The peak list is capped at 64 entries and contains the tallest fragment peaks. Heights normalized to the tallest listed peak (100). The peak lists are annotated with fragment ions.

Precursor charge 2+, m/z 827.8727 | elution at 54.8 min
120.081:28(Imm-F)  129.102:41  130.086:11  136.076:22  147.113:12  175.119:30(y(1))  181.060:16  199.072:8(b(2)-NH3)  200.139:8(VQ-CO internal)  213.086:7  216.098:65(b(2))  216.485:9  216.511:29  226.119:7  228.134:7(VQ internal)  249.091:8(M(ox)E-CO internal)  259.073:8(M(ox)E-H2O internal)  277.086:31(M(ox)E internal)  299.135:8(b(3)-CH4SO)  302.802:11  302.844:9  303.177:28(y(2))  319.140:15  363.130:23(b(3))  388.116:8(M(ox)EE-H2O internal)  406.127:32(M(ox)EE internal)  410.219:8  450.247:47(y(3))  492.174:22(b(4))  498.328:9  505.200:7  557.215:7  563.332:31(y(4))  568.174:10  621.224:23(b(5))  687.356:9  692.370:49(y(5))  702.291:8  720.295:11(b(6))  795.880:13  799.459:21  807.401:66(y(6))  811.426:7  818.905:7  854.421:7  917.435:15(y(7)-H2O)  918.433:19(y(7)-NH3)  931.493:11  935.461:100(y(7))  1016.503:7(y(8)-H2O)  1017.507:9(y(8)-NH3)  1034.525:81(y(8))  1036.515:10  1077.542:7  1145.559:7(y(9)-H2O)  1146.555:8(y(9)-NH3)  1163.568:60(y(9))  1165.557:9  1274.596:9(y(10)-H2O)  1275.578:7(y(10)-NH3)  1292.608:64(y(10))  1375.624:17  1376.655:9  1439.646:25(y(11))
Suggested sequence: SQM(ox)EEVQDELFQR (confidence 0.99)
PTMs: oxidation on M3 | Monoisotopic mass: 1653.7305 Da | Precursor error: +0.2 ppm | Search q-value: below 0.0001 | Source protein: Epidermal growth factor receptor kinase substrate 8 (Eps8, Q08509) | Position in protein: 684-696 | Protein's organism: Mus musculus | Order not shown by the fragments: S1-Q2

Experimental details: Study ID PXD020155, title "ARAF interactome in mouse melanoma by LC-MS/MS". The sample comes from Mus musculus. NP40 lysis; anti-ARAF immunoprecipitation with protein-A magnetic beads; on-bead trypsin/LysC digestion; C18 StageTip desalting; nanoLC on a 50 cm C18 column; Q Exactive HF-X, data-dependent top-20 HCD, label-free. Sample details: strain: NRAS-mutated mouse melanoma cells; material: cultured melanoma cells; medium: HAM F-12 with 10% fetal bovine serum; extract: anti-ARAF immunoprecipitation, on-bead tryptic digest. Digest: trypsin. Run on Q Exactive HF-X, fragmented with HCD.